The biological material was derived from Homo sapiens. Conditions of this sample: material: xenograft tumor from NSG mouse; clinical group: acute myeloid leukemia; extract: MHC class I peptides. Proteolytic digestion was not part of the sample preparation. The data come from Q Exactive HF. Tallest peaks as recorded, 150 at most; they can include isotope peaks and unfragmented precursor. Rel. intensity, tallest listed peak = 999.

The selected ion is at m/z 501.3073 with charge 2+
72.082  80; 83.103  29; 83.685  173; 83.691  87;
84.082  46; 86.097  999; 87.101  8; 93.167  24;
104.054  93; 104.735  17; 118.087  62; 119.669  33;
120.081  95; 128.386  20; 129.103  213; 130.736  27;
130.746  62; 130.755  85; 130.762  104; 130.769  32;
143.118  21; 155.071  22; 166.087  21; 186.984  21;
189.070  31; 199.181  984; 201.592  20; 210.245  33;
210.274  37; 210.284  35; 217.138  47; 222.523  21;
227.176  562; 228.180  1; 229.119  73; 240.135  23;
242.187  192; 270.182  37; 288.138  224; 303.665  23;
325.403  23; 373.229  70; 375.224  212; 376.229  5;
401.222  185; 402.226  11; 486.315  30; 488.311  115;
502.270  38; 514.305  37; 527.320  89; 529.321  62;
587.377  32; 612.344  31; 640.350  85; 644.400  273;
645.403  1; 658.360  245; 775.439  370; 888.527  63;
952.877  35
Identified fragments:
ion	m/z
y1	118.087
y3	375.224
y4	488.311
y5	587.377
y6	644.400
y7	775.439
y8	888.527
b2	227.176
b5	514.305
y2-H2O	229.119
a2	199.181
a5	486.315
int. MG	189.070
int. LK	242.187
int. GVL	270.182
int. MGV	288.138
int. LMGV	401.222
imm(V)	72.082
imm(K-NH3)	84.082
imm(L/I)	86.097
imm(M)	104.054
imm(L/I)+i	87.101
b2+i	228.180
y3+i	376.229
int. LMGV+i	402.226
y6+i	645.403
Assignment: ILMGVLKEV [0.99]
Formula: C46H84N10O12S
Share of listed intensity explained: 70%
Backbone bonds with an ion: 7 of 8
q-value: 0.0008
Species: Homo sapiens
Residues the ladder does not order: K7-E8